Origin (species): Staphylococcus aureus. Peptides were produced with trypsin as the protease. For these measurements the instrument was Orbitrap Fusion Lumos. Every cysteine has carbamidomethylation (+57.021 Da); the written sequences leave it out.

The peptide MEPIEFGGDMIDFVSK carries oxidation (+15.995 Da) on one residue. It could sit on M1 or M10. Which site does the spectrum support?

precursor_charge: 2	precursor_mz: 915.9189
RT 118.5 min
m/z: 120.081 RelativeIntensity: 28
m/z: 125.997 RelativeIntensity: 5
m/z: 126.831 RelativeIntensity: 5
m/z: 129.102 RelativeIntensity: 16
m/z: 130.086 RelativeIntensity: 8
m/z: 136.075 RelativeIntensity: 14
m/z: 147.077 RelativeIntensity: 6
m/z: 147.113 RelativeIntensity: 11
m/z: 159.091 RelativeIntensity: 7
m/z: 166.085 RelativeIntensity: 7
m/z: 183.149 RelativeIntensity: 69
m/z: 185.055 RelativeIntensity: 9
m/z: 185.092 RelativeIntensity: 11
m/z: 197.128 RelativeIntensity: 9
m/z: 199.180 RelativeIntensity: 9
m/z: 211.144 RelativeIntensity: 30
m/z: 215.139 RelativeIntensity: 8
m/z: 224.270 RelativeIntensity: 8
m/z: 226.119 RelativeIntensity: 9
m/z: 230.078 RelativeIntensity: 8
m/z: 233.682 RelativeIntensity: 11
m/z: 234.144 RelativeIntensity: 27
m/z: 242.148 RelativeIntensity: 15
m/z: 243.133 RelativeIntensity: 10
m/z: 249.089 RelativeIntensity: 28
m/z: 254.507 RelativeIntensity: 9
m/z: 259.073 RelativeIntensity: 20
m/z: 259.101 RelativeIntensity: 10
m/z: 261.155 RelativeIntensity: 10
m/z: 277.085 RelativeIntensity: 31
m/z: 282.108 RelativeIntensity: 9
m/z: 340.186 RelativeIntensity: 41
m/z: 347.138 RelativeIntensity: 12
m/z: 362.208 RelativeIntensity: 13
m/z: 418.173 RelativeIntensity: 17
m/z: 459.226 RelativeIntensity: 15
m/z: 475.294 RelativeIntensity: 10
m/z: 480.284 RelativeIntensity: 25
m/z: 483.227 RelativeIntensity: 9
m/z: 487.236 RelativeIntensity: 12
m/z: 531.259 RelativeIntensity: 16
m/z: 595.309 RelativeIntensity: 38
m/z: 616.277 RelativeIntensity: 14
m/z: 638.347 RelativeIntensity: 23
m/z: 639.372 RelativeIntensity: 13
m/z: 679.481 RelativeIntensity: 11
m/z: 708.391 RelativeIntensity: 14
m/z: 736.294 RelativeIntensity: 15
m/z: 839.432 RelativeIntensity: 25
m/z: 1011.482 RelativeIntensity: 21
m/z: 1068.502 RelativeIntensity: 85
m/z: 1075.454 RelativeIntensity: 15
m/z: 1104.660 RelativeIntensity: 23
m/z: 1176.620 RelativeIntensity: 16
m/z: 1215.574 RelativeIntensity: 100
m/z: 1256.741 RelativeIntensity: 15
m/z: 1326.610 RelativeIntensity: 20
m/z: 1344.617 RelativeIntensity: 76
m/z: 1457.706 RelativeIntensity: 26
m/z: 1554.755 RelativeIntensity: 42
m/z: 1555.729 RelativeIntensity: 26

The site is M1: M(ox)EPIEFGGDMIDFVSK. The evidence from y10 at 1068.502, y11 at 1215.574 and y12 at 1344.617 fits M1 and not M10.

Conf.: 0.99
Fragment matches: 120.081 [imm(F)]; 129.102 [y1-18]; 130.086 [y1-17]; 147.113 [y1]; 183.149 [PI-28 internal]; 211.144 [PI internal]; 215.139 [IE-28 internal]; 230.078 [GGD internal]; 234.144 [y2]; 243.133 [IE internal]; 249.089 [a2]; 259.073 [b2-18]; 277.085 [b2]; 340.186 [EPI internal]; 480.284 [y4]; 595.309 [y5]; 708.391 [y6]; 839.432 [y7]; 1011.482 [y9]; 1068.502 [y10]; 1215.574 [y11]; 1326.610 [y12-18]; 1344.617 [y12]; 1457.706 [y13]; 1554.755 [y14]
Likely co-fragmented peptide: M(ox)AQAIFTGIINSSNLDANDIYLTNK, 3+, precursor 915.13. Ions: 261.155 [y2]; 347.138 [b3]; 418.173 [b4]; 531.259 [b5]; 638.347 [y5]